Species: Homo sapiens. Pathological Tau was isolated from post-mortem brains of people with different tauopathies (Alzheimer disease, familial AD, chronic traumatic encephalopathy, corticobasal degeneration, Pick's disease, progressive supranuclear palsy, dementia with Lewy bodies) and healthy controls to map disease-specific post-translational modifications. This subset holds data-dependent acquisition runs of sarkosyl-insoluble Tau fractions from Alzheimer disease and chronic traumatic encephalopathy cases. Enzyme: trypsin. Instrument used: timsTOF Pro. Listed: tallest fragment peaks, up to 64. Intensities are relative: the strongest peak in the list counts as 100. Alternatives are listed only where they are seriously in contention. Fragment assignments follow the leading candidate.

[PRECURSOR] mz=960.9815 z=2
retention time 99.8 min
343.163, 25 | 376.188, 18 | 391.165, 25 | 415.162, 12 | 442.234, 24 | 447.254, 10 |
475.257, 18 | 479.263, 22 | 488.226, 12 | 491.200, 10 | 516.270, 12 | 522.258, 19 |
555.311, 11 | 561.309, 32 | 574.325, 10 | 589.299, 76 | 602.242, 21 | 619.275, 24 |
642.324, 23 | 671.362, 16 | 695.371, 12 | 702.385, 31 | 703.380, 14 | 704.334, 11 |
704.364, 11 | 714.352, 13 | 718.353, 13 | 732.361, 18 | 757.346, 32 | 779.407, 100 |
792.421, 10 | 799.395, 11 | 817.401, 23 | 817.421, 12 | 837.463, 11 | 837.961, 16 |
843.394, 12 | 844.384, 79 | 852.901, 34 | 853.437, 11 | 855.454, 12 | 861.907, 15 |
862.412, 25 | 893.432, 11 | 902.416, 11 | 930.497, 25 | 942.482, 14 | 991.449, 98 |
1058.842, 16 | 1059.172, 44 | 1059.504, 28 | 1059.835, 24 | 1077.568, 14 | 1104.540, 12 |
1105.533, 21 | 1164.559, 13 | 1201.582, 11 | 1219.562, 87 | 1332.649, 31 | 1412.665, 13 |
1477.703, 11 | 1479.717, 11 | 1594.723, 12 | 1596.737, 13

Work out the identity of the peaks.
479.263 (y4), 642.324 (y5), 757.346 (y6), 844.384 (y7), 991.449 (y8), 1104.540 (y9), 1219.562 (y10), 1332.649 (y11), 1479.717 (y12), 1594.723 (y13), 861.907 (y14^2), 442.234 (b4), 589.299 (b5), 702.385 (b6), 817.401 (b7), 930.497 (b8), 1077.568 (b9), 852.901 (y14-H2O^2), 799.395 (b7-H2O), 343.163 (VQD internal), 376.188 (DFI internal), 391.165 (QDF internal), 862.412 (y14^2+i)

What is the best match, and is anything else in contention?
VVQDFIDIFSDYANFK (prob. 99%)

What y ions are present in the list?
y4, y5, y6, y7, y8, y9, y10, y11, y12, y13 and y14.